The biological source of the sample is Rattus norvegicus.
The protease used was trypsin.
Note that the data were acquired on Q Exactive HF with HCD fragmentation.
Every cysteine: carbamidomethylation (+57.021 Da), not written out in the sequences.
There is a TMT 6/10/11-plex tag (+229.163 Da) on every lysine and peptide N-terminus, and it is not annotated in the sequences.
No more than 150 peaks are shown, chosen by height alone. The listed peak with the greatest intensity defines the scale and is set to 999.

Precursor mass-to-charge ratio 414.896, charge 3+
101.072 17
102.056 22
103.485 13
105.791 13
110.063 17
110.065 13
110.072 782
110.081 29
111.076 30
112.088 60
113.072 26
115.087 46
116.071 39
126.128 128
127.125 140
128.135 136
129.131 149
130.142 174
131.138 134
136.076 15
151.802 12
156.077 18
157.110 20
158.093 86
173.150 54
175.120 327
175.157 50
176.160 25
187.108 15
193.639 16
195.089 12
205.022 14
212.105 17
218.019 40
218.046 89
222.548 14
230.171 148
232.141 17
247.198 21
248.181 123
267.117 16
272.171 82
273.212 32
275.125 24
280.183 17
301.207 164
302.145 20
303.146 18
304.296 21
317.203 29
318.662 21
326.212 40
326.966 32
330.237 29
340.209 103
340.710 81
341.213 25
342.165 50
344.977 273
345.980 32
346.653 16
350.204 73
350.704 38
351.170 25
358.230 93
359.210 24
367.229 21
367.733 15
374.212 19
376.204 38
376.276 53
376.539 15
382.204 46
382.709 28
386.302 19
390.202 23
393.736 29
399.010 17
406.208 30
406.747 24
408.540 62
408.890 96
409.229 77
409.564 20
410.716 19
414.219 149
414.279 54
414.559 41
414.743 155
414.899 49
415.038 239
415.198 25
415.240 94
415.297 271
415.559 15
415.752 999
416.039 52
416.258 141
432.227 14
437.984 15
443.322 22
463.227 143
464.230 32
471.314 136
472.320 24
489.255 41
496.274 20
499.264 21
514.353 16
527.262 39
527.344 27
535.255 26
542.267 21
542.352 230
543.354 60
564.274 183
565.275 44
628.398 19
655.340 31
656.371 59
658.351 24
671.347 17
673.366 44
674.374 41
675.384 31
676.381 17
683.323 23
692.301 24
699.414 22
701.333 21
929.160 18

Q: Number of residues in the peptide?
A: The peptide has 10 residues.

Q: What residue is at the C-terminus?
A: It is arginine (R).

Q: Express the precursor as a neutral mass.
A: 1241.666 Da = 3 × (m/z − 1.00728).

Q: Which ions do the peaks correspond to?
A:
m/z 175.120: y1 +R
m/z 232.141: y2 +G
m/z 406.208: y4 +SS
m/z 463.227: y5 +G
m/z 564.274: y6 +T
m/z 701.333: y7 +H
m/z 351.170: y7^2+
m/z 358.230: b1 +Q
m/z 471.314: b2 +L
m/z 542.352: b3 +A
m/z 340.209: b4^2+ +H
m/z 157.110: y1-18
m/z 158.093: y1-17
m/z 302.145: y3-17
m/z 683.323: y7-18
m/z 342.165: y7-18^2+
m/z 330.237: a1
m/z 443.322: a2
m/z 514.353: a3
m/z 408.890: prec-18^3+
m/z 414.899: prec^3+
m/z 101.072: immonium Q
m/z 110.072: immonium H
m/z 112.088: immonium R-17
m/z 230.171: intact tag
m/z 126.128: reporter
m/z 127.125: reporter
m/z 128.135: reporter
m/z 129.131: reporter
m/z 130.142: reporter
m/z 131.138: reporter
m/z 111.076: immonium H isotope
m/z 340.710: b4^2+ isotope
m/z 341.213: b4^2+ 2nd isotope
m/z 464.230: y5 isotope
m/z 472.320: b2 isotope
m/z 543.354: b3 isotope
m/z 565.275: y6 isotope

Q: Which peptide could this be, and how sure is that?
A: QLAHTGSSGR
Confidence in the match: 0.99
Close rivals: none